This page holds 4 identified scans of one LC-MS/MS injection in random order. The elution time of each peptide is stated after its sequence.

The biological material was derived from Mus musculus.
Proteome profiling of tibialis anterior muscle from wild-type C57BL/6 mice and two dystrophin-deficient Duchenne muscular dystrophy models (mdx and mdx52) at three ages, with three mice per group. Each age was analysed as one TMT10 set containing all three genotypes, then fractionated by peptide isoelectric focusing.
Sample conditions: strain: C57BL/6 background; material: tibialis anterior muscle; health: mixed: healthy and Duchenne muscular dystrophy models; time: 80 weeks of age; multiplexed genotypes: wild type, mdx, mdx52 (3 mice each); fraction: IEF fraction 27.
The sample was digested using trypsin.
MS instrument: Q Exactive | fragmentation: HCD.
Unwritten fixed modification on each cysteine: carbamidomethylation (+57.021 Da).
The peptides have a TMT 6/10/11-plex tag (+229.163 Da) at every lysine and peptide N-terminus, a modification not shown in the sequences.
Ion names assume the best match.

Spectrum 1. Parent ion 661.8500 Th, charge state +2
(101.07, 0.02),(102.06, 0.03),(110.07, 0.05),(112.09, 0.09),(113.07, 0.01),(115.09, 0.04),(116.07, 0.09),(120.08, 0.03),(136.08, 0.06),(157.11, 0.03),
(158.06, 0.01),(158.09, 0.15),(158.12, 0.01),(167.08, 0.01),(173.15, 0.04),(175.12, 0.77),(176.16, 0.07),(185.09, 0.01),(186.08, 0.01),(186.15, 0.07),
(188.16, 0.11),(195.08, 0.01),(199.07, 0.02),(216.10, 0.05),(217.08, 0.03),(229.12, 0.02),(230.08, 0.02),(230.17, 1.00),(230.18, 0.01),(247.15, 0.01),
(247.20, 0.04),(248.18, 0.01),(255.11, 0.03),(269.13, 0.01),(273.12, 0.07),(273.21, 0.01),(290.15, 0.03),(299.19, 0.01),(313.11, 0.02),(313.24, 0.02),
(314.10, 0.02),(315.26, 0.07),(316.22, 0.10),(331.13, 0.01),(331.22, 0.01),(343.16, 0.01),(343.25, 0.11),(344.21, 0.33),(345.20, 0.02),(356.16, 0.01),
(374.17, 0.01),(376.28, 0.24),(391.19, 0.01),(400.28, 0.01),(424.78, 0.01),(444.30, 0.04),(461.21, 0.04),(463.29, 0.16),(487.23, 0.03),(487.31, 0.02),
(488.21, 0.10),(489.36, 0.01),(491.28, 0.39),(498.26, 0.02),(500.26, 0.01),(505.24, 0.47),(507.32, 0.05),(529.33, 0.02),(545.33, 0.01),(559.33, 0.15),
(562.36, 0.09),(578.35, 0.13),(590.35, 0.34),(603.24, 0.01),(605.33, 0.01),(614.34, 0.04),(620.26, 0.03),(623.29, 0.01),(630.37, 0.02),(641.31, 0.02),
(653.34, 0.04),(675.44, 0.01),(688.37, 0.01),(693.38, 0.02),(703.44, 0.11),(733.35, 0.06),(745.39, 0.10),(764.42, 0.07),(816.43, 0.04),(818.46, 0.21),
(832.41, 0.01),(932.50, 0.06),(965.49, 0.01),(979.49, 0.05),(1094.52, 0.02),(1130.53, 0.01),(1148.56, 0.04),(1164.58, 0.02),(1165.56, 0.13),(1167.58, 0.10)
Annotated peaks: 175.12 y1 +R | 290.15 y2 +D | 391.19 y3 +T | 505.24 y4 +N | 620.26 y5 +D | 733.35 y6 +L | 832.41 y7 +V | 979.49 y8 +F | 344.21 b1 +N | 491.28 b2 +F | 590.35 b3 +V | 703.44 b4 +L | 818.46 b5 +D | 932.50 b6 +N | 157.11 y1-H2O | 158.09 y1-NH3 | 273.12 y2-NH3 | 374.17 y3-NH3 | 487.23 y4-H2O | 488.21 y4-NH3 | 603.24 y5-NH3 | 316.22 a1 | 463.29 a2 | 562.36 a3 | 675.44 a4 | 653.34 precursor-NH3^2+ | 199.07 internal TD-H2O | 216.10 internal NT | 217.08 internal TD | 229.12 internal LD | 230.08 internal DN | 247.15 internal FV | 313.11 internal DNT-H2O | 331.13 internal DNT | 343.16 internal LDN | 112.09 imm(R-NH3) | 120.08 imm(F) | 230.17 whole tag
Call: NFVLDNTDR (confidence 99%)
Retention time: 37.8 min

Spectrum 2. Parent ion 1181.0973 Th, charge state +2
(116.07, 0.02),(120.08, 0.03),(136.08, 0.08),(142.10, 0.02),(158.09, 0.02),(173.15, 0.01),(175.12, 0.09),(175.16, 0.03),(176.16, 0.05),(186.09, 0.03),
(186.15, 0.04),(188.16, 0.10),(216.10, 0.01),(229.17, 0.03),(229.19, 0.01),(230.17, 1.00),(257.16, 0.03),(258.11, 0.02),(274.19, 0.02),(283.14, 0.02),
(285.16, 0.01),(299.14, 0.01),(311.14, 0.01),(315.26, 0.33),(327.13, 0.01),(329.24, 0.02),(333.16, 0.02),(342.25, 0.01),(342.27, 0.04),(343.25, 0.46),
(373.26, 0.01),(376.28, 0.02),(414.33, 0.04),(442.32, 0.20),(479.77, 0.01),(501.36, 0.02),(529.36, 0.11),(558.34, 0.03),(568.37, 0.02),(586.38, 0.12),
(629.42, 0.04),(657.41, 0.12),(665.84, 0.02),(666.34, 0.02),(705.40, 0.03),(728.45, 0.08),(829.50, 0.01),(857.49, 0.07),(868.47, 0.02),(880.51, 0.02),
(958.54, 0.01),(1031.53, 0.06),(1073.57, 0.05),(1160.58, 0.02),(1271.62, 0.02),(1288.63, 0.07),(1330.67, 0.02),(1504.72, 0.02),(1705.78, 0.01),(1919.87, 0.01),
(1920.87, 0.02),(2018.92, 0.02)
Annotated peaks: 175.12 y1 +R | 274.19 y2 +V | 373.26 y3 +V | 558.34 y5 +GQ | 705.40 y6 +F | 868.47 y7 +Y | 1031.53 y8 +Y | 1160.58 y9 +E | 1288.63 y10 +Q | 1504.72 y12 +TD | 1919.87 y17 | 343.25 b1 +I | 442.32 b2 +V | 529.36 b3 +S | 586.38 b4 +G | 657.41 b5 +A | 728.45 b6 +A | 857.49 b7 +E | 958.54 b8 +T | 1073.57 b9 +D | 1330.67 b11 +QE | 158.09 y1-NH3 | 257.16 y2-NH3 | 1271.62 y10-NH3 | 568.37 b4-H2O | 315.26 a1 | 414.33 a2 | 501.36 a3 | 629.42 a5 | 829.50 a7 | 186.09 internal GQ | 216.10 internal SGA | 258.11 internal QE | 283.14 internal YF-CO | 285.16 internal GQV | 299.14 internal YY-CO | 311.14 internal YF | 327.13 internal YY | 333.16 internal FGQ | 120.08 imm(F) | 136.08 imm(Y) | 230.17 whole tag | 1920.87 y17 iso1
Call: IVSGAAETDQEYYFGQVVR (confidence 99%)
Retention time: 51.4 min

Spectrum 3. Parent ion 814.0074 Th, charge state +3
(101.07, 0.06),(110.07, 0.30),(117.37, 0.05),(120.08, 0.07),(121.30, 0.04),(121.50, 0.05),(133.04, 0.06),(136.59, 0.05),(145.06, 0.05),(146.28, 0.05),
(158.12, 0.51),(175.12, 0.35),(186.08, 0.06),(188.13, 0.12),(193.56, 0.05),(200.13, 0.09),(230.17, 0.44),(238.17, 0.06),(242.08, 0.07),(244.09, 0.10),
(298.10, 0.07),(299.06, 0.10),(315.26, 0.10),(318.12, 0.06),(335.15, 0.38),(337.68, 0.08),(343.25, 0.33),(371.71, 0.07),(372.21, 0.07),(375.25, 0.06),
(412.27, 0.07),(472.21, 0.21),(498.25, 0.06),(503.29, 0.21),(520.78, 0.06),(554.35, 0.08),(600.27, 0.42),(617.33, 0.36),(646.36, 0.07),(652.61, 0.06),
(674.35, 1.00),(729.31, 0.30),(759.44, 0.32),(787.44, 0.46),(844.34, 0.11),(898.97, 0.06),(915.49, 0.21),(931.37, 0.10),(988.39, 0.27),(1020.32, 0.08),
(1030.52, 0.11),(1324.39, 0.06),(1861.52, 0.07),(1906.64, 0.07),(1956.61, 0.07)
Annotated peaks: 175.12 y1 +R | 335.15 y2 +C | 472.21 y3 +H | 600.27 y5 +GA | 729.31 y6 +E | 844.34 y7 +D | 931.37 y8 +S | 988.39 y9 +G | 343.25 b1 +L | 503.29 b2 +C | 617.33 b3 +N | 674.35 b4 +G | 787.44 b5 +I | 915.49 b6 +Q | 1030.52 b7 +D | 318.12 y2-NH3 | 315.26 a1 | 646.36 a4 | 759.44 a5 | 145.06 internal GS | 244.09 internal QD | 298.10 internal HC | 101.07 imm(Q) | 110.07 imm(H) | 133.04 imm(C(cam)) | 230.17 whole tag
Call: LCNGIQDCM(+15.99)DGSDEGAHCR (confidence 99%)
Retention time: 25.2 min

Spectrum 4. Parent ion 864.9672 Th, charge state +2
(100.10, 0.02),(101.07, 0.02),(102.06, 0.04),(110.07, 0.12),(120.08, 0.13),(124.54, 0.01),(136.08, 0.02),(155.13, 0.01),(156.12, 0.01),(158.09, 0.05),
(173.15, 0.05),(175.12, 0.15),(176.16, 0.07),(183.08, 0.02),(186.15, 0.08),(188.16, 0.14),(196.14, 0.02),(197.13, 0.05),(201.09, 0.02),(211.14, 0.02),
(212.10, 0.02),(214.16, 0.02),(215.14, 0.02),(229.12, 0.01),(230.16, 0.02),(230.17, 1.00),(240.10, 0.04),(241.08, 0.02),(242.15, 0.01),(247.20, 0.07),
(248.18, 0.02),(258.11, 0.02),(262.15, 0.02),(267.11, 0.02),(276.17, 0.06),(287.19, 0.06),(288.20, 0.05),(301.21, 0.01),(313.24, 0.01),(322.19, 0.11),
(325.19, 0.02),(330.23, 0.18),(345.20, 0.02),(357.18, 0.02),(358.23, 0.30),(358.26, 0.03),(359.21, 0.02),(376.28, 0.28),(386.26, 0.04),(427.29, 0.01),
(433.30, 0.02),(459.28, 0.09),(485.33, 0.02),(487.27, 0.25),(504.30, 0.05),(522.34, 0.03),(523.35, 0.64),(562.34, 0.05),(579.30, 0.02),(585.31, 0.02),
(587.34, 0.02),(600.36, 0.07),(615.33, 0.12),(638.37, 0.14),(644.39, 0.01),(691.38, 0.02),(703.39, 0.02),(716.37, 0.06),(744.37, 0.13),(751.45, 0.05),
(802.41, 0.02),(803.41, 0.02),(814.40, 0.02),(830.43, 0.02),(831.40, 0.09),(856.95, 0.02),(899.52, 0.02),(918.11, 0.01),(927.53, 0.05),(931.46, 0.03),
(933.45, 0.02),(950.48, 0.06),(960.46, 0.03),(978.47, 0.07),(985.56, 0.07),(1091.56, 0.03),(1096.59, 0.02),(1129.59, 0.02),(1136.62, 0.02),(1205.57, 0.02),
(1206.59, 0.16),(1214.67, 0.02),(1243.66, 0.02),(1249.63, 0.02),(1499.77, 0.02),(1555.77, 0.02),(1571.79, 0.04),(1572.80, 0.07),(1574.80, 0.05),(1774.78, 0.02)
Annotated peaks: 376.28 y1 +K | 523.35 y2 +F | 638.37 y3 +D | 751.45 y4 +L | 985.56 y6 +SF | 358.23 b1 +Q | 487.27 b2 +E | 615.33 b3 +Q | 744.37 b4 +E | 831.40 b5 +S | 978.47 b6 +F | 1091.56 b7 +L | 1206.59 b8 +D | 358.26 y1-H2O | 1096.59 y7-H2O | 960.46 b6-H2O | 330.23 a1 | 459.28 a2 | 587.34 a3 | 716.37 a4 | 803.41 a5 | 950.48 a6 | 229.12 internal LD | 240.10 internal EQ-H2O | 258.11 internal EQ | 101.07 imm(Q) | 102.06 imm(E) | 120.08 imm(F) | 230.17 whole tag
Call: QEQESFLDFK (confidence 99%)
Retention time: 49.4 min